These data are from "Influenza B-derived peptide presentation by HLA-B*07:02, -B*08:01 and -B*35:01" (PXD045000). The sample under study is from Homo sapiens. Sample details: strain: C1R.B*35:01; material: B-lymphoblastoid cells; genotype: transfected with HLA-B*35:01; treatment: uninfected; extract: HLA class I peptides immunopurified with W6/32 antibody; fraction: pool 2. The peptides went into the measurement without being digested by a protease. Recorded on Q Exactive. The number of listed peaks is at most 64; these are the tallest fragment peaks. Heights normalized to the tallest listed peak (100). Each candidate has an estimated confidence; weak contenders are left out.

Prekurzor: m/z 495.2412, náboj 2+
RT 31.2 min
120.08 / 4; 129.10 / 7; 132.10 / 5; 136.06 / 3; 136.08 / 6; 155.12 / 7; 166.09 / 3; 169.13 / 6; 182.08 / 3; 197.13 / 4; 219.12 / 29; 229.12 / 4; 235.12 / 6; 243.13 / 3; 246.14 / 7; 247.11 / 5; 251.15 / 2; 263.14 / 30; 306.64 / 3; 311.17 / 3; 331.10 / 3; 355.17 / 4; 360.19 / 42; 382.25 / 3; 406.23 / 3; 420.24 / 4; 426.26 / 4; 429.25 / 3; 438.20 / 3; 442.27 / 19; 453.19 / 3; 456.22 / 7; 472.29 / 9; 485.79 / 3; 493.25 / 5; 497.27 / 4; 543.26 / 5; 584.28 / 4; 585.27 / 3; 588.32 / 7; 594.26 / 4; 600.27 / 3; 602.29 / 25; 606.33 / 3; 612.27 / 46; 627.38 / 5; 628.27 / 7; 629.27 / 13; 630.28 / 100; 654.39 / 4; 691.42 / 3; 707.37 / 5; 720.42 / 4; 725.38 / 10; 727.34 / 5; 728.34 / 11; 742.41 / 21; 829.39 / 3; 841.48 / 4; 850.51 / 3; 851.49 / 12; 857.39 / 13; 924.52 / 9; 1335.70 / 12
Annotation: 166.09 y1 | 263.14 y2 | 306.64 b6-H2O^2 | 355.17 b7-H2O^2 | 360.19 y3 | 456.22 b4 | 543.26 b5 | 602.29 a6 | 612.27 b6-H2O | 630.28 b6 | 727.34 b7
Shortlist:
1) RPSDSSPPF - very strong
PTMs: none
Elemental formula: C43H64N12O15
Monoisotopic mass: 988.4614 Da
Precursor mass error: +6.5 ppm
Bonds covered: 5 of 8
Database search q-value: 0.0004
Protein: Cytosolic phospholipase A2 (PLA2G4A, P47712)
Precursor neutral mass: 988.468 Da
Order not fixed by the main ion series: R1-D4